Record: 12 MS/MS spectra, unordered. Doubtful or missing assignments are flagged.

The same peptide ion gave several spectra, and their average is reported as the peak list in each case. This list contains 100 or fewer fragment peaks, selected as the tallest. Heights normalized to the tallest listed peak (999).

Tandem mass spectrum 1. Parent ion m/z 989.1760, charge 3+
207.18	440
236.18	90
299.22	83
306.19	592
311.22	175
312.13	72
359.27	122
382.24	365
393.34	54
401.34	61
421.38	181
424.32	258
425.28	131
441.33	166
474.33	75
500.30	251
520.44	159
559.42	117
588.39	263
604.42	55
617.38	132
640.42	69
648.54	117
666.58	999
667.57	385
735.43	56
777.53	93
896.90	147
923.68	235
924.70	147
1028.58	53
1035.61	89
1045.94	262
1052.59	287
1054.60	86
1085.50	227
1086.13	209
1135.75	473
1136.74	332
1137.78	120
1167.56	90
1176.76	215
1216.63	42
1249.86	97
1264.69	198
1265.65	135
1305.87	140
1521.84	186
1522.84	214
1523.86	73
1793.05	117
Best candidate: AYAYFYPPSNPNFQGLPDEKPPLLVK, probable, 90%
Formula: C143H205N31O38
Theoretical neutral mass: 2964.5062 Da
Explained intensity: 48%
Order not shown by the fragments: A1-A3, Y4-P7, P8-N10, P11-Q14, G15-L16, P17-D18, E19-K20, P21-L23, L24-K26
Peak assignments: 207.18 -> a2 | 306.19 -> b3 | 359.27 -> y3 | 441.33 -> a4 | 648.54 -> y6-H2O | 666.58 -> y6 | 667.57 -> y6 iso1 | 777.53 -> y7-NH3 | 896.90 -> y16++ | 923.68 -> y8 | 924.70 -> y8 iso1 | 1045.94 -> y19++ | 1135.75 -> y10 | 1136.74 -> y10 iso1 | 1305.87 -> y12

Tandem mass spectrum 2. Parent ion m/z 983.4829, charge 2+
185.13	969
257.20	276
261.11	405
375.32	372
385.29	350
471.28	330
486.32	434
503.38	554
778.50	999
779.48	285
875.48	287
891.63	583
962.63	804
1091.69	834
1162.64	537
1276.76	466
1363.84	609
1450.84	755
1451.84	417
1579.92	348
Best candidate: ALAMESSNAEALFQQLDK, confident, 99%
Formula: C84H136N22O30S
Theoretical neutral mass: 1964.9513 Da
Explained intensity: 87%
Order not shown by the fragments: A1-L2, A3-M4, F13-Q14, L16-K18
Peak assignments: 185.13 -> b2 | 375.32 -> y3 | 486.32 -> y4-NH3 | 503.38 -> y4 | 778.50 -> y6 | 779.48 -> y6 iso1 | 875.48 -> b9 | 891.63 -> y7 | 962.63 -> y8 | 1091.69 -> y9 | 1162.64 -> y10 | 1276.76 -> y11 | 1363.84 -> y12 | 1450.84 -> y13 | 1451.84 -> y13 iso1 | 1579.92 -> y14

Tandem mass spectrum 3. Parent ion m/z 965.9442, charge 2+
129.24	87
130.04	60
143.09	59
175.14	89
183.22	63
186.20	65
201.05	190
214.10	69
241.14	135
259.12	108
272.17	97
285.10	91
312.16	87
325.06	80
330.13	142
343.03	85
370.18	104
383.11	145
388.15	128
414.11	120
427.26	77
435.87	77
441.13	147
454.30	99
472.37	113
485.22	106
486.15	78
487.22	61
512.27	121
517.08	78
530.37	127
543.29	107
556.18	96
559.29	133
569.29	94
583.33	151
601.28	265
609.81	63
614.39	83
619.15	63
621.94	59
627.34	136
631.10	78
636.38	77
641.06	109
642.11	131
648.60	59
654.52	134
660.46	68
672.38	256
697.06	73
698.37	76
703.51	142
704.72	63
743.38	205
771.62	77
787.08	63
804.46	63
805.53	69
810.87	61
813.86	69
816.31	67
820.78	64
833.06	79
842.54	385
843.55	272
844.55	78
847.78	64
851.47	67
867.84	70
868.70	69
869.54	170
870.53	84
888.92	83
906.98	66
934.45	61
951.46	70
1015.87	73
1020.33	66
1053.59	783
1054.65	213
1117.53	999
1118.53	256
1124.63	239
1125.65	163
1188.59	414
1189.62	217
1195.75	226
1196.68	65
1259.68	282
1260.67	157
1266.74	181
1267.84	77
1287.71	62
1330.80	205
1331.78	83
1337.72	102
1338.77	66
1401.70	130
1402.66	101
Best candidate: EEEAAAAAAPAM[Oxidation]VGEEAAAR, confident, 99%
Formula: C78H127N23O32S
Theoretical neutral mass: 1929.8738 Da
Explained intensity: 38%
Order not shown by the fragments: P10-V13, G14-A19
Peak assignments: 175.14 -> y1 | 241.14 -> b2-H2O | 259.12 -> b2 | 370.18 -> b3-H2O | 388.15 -> b3 | 441.13 -> b4-H2O | 512.27 -> b5-H2O | 530.37 -> b5 | 559.29 -> y11++ | 583.33 -> b6-H2O | 601.28 -> b6 | 672.38 -> b7 | 703.51 -> y7 | 743.38 -> b8 | 1117.53 -> y11 | 1118.53 -> y11 iso1 | 1188.59 -> y12 | 1189.62 -> y12 iso1 | 1259.68 -> y13 | 1260.67 -> y13 iso1 | 1330.80 -> y14 | 1331.78 -> y14 iso1 | 1401.70 -> y15 | 1402.66 -> y15 iso1

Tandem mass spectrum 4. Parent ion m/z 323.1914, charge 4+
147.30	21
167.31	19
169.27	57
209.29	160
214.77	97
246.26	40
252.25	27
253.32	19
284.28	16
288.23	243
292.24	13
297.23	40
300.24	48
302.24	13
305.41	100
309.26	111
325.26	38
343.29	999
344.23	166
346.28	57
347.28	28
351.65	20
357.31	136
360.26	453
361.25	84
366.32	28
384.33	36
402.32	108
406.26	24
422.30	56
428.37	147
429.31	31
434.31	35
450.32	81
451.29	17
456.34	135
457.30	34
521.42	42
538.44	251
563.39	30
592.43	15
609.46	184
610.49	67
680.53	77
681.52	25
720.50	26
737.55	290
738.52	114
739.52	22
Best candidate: ARDIPGAAHLLR, confident, 99%
Formula: C56H96N20O15
Theoretical neutral mass: 1288.7364 Da
Explained intensity: 65%
Order not shown by the fragments: A1-D3, H9-L10, L11-R12
Peak assignments: 288.23 -> y2 | 305.41 -> y5++ | 325.26 -> b3-H2O | 343.29 -> b3 | 360.26 -> y7-H2O++ | 384.33 -> y3-NH3 | 428.37 -> a4 | 456.34 -> b4 | 457.30 -> b4 iso1 | 521.42 -> y4-NH3 | 538.44 -> y4 | 609.46 -> y5 | 680.53 -> y6 | 720.50 -> y7-NH3 | 737.55 -> y7 | 738.52 -> y7 iso1

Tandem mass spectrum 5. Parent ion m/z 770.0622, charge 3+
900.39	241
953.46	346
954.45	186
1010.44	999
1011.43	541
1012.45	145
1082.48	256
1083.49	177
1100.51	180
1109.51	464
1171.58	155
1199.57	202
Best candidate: AERPPWYLSVVGGALYEASSR, probable, 90%
Formula: C105H158N28O31
Theoretical neutral mass: 2307.1648 Da
Explained intensity: 88%
Order not shown by the fragments: A1-Y7, L8-S9, G13-R21
Peak assignments: 900.39 -> b7 | 953.46 -> y9 | 954.45 -> y9 iso1 | 1010.44 -> y10 | 1011.43 -> y10 iso1 | 1082.48 -> b9-H2O | 1100.51 -> b9 | 1109.51 -> y11 | 1199.57 -> b10

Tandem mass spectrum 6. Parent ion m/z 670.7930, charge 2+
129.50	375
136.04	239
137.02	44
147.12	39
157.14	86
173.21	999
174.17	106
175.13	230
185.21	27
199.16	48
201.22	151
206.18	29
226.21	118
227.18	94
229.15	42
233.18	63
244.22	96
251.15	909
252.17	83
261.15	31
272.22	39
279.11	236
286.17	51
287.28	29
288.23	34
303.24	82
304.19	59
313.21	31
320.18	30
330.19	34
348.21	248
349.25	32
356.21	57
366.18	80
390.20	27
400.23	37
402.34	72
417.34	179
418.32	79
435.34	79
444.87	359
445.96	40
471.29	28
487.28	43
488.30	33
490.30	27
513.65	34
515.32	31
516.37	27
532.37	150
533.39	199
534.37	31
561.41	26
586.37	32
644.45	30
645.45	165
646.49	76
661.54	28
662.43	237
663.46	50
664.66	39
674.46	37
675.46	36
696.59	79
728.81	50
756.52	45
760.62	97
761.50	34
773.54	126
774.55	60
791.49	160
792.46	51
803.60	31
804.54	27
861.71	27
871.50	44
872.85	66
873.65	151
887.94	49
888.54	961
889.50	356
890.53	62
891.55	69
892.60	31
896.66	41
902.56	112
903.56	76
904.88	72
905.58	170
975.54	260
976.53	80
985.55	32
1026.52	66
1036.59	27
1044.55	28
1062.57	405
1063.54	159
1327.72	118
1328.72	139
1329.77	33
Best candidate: DYSSPEEMVQR, confident, 99%
Formula: C55H85N15O22S
Theoretical neutral mass: 1339.5714 Da
Explained intensity: 53%
Order not shown by the fragments: D1-Y2
Peak assignments: 136.04 -> Imm-Y | 157.14 -> y1-H2O | 175.13 -> y1 | 251.15 -> a2 | 261.15 -> b2-H2O | 279.11 -> b2 | 286.17 -> y2-NH3 | 303.24 -> y2 | 348.21 -> b3-H2O | 366.18 -> b3 | 402.34 -> y3 | 444.87 -> y7++ | 515.32 -> y4-H2O | 533.39 -> y4 | 534.37 -> y4 iso1 | 644.45 -> y5-H2O | 645.45 -> y5-NH3 | 646.49 -> y5-NH3 iso1 | 662.43 -> y5 | 663.46 -> y5 iso1 | 773.54 -> y6-H2O | 774.55 -> y6-H2O iso1 | 791.49 -> y6 | 792.46 -> y6 iso1 | 871.50 -> y7-NH3 | 888.54 -> y7 | 889.50 -> y7 iso1 | 975.54 -> y8 | 976.53 -> y8 iso1 | 1044.55 -> y9-H2O | 1062.57 -> y9 | 1063.54 -> y9 iso1

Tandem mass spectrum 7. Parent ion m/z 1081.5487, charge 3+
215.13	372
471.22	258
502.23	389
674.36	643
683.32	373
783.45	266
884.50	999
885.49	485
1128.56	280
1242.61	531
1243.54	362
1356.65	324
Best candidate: ELIEVVSEVDDQLAEAFLNDEPITANQLK, probable, 90%
Formula: C142H228N34O52
Theoretical neutral mass: 3241.6242 Da
Explained intensity: 90%
Order not shown by the fragments: E1-V6, S7-Q12, L13-L18, D20-E21, P22-I23, T24-A25, N26-K29
Peak assignments: 215.13 -> a2 | 502.23 -> y4 | 674.36 -> y6 | 683.32 -> b6 | 884.50 -> y8 | 885.49 -> y8 iso1 | 1128.56 -> y10 | 1242.61 -> y11 | 1243.54 -> y11 iso1 | 1356.65 -> b12

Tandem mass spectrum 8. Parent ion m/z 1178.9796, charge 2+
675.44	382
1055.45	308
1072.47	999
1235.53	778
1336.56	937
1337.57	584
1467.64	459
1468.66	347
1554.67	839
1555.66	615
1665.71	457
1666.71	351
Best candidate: DLFEGIQSMTYC[Carbamidomethyl]C[Carbamidomethyl]GNFGDDK, probable, 90%
Formula: C99H145N25O36S3
Theoretical neutral mass: 2355.9446 Da
Explained intensity: 100%
Order not shown by the fragments: D1-I6, C12-K20
Peak assignments: 675.44 -> b6 | 1055.45 -> y9-NH3 | 1072.47 -> y9 | 1235.53 -> y10 | 1336.56 -> y11 | 1337.57 -> y11 iso1 | 1467.64 -> y12 | 1468.66 -> y12 iso1 | 1554.67 -> y13 | 1555.66 -> y13 iso1 | 1665.71 -> y14-NH3 | 1666.71 -> y14-NH3 iso1

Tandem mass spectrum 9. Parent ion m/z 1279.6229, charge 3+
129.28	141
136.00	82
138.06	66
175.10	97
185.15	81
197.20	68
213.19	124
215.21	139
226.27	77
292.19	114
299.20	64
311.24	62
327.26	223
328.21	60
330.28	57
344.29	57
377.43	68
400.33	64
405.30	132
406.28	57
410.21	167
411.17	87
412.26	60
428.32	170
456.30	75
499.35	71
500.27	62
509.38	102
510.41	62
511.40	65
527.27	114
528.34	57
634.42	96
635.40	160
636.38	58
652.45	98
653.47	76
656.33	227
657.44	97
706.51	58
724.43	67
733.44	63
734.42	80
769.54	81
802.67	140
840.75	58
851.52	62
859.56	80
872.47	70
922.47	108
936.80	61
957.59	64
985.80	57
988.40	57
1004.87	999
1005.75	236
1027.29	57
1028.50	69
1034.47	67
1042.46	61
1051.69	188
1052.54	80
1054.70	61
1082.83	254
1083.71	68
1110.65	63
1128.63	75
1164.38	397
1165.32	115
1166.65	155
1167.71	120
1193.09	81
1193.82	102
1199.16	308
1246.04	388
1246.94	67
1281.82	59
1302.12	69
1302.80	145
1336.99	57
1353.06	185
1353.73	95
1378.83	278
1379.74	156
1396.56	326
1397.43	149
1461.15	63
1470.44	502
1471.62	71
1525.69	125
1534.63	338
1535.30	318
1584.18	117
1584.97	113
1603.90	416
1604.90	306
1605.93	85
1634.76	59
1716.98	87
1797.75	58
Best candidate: ELPDN[Deamidated]TVEFSTLYYGVPGHLPKPDDEASESILFR, confident, 99%
Formula: C174H258N40O58
Theoretical neutral mass: 3835.8469 Da
Explained intensity: 47%
Order not shown by the fragments: E1-L2, P3-T6, E8-F9, G15-V16, P17-H19, P21-K22, S28-E29, S30-F33
Peak assignments: 136.00 -> Imm-Y | 175.10 -> y1 | 215.21 -> a2 | 635.40 -> y5 | 636.38 -> y5 iso1 | 802.67 -> y14++ | 851.52 -> y7 | 922.47 -> y8 | 1004.87 -> y18++ | 1028.50 -> b9-H2O | 1051.69 -> y9 | 1052.54 -> y9 iso1 | 1082.83 -> y20++ | 1164.38 -> y21++ | 1166.65 -> y10 | 1167.71 -> y10 iso1 | 1199.16 -> y32+++ | 1246.04 -> y22++ | 1281.82 -> y11 | 1302.12 -> y23++ | 1353.06 -> y24++ | 1378.83 -> y12 | 1379.74 -> y12 iso1 | 1396.56 -> y25++ | 1534.63 -> y27++ | 1584.18 -> y28++ | 1603.90 -> y14 | 1604.90 -> y14 iso1 | 1716.98 -> y15

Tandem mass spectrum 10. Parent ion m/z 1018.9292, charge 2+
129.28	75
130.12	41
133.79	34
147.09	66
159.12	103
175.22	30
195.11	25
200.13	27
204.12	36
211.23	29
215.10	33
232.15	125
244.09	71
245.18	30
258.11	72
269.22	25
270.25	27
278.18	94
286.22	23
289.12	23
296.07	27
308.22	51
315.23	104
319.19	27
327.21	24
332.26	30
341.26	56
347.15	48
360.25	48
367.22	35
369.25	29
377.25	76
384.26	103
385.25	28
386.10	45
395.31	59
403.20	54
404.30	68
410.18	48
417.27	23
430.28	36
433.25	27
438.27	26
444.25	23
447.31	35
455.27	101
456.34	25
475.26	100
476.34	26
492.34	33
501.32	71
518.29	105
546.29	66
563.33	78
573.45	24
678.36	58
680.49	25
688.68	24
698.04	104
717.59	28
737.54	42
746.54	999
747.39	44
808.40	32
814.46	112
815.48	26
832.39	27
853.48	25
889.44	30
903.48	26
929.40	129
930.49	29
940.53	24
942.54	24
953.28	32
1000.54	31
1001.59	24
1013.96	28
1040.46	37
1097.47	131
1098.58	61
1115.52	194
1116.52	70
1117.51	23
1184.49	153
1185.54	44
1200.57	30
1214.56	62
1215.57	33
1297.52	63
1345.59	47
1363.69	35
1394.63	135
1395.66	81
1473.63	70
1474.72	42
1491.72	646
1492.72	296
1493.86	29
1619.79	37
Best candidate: AC[Carbamidomethyl]WGAPPLSGSC[Carbamidomethyl]DDADVMK, confident, 99%
Formula: C84H129N23O30S3
Theoretical neutral mass: 2035.8438 Da
Explained intensity: 56%
Order not shown by the fragments: A1-C2, C12-D13
Peak assignments: 147.09 -> y1 | 159.12 -> Imm-W | 204.12 -> a2 | 232.15 -> b2 | 278.18 -> y2 | 360.25 -> y3-NH3 | 377.25 -> y3 | 447.31 -> a4 | 475.26 -> b4 | 476.34 -> b4 iso1 | 492.34 -> y4 | 518.29 -> a5 | 563.33 -> y5 | 678.36 -> y6 | 698.04 -> y13++ | 746.54 -> y14++ | 853.48 -> b8 | 903.48 -> y17++ | 940.53 -> b9 | 953.28 -> y8 | 1040.46 -> y9 | 1097.47 -> y10 | 1098.58 -> y10 iso1 | 1184.49 -> y11 | 1185.54 -> y11 iso1 | 1297.52 -> y12 | 1394.63 -> y13 | 1395.66 -> y13 iso1 | 1473.63 -> y14-H2O | 1491.72 -> y14 | 1492.72 -> y14 iso1 | 1619.79 -> y16

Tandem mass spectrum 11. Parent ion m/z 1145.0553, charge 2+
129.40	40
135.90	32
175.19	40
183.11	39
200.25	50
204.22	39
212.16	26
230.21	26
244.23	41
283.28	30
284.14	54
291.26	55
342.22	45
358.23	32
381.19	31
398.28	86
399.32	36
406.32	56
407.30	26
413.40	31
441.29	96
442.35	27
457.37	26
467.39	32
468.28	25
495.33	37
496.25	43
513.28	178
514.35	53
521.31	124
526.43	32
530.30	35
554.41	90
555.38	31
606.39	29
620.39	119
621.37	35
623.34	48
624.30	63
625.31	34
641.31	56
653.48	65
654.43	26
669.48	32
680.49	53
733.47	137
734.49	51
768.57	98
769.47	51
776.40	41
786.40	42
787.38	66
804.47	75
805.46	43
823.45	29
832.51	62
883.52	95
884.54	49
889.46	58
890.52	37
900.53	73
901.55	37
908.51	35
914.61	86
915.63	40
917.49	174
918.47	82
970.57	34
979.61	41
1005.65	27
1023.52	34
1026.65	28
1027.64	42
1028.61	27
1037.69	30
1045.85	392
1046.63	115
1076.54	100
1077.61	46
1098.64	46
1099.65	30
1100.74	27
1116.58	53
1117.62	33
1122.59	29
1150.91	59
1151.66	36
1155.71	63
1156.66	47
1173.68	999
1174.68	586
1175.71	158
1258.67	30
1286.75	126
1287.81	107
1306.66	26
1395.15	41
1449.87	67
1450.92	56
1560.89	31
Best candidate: AQPNAN[Deamidated]DQYLPPFVIVDDSGK, possible, 40% or AQPN[Deamidated]ANDQYLPPFVIVDDSGK, unlikely, 35% or AQPNANDQ[Deamidated]YLPPFVIVDDSGK, unlikely, 20%
Peak assignments for the leading candidate: 183.11 -> b2-NH3 | 200.25 -> b2 | 204.22 -> y2 | 291.26 -> y3 | 406.32 -> y4 | 521.31 -> y5 | 620.39 -> y6 | 621.37 -> y6 iso1 | 733.47 -> y7 | 734.49 -> y7 iso1 | 823.45 -> b8-NH3 | 832.51 -> y8 | 979.61 -> y9 | 1045.85 -> y19++ | 1076.54 -> y10 | 1077.61 -> y10 iso1 | 1098.64 -> b10-H2O | 1116.58 -> b10 | 1117.62 -> b10 iso1 | 1155.71 -> y11-H2O | 1173.68 -> y11 | 1174.68 -> y11 iso1 | 1286.75 -> y12 | 1287.81 -> y12 iso1 | 1449.87 -> y13 | 1450.92 -> y13 iso1 | 1560.89 -> y14-NH3

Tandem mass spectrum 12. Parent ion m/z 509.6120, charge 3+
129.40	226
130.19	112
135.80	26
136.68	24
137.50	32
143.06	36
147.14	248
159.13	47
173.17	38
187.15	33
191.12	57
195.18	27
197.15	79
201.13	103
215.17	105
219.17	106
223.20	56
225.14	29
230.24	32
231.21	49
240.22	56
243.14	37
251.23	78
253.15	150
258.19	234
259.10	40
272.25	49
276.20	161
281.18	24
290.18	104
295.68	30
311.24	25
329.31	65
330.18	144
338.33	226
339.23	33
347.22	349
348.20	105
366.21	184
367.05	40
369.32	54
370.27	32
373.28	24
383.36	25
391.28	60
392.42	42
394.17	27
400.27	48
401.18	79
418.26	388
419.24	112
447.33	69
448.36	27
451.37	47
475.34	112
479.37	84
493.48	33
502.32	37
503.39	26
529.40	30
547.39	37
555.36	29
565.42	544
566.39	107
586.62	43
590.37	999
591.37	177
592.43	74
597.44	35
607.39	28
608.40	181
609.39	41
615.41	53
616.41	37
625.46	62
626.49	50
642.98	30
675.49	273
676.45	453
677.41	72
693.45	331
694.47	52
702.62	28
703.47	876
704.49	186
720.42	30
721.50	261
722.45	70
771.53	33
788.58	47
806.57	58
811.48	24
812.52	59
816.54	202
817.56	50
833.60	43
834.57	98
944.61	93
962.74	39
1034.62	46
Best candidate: EILHDLLQFAAEK, confident, 99%
Formula: C70H111N17O21
Theoretical neutral mass: 1525.8140 Da
Explained intensity: 61%
Order not shown by the fragments: E1-I2, L3-H4
Peak assignments: 147.14 -> y1 | 215.17 -> a2 | 225.14 -> b2-H2O | 243.14 -> b2 | 258.19 -> y2-H2O | 276.20 -> y2 | 330.18 -> y3-NH3 | 338.33 -> b3-H2O or y6-H2O++ | 347.22 -> y3 | 400.27 -> y4-H2O | 418.26 -> y4 | 419.24 -> y4 iso1 | 475.34 -> b4-H2O | 547.39 -> y5-H2O | 555.36 -> b9++ | 565.42 -> y5 | 566.39 -> y5 iso1 | 590.37 -> b5-H2O | 591.37 -> b5-H2O iso1 | 608.40 -> b5 | 609.39 -> b5 iso1 | 642.98 -> y11++ | 693.45 -> y6 | 694.47 -> y6 iso1 | 703.47 -> b6-H2O | 704.49 -> b6-H2O iso1 | 721.50 -> b6 | 722.45 -> b6 iso1 | 806.57 -> y7 | 816.54 -> b7-H2O | 817.56 -> b7-H2O iso1 | 834.57 -> b7 | 944.61 -> b8-H2O | 1034.62 -> y9

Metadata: Sample origin: Zea mays. Precursor fragmentation: HCD. Fragments were measured at unit resolution, so match them within 0.5 m/z.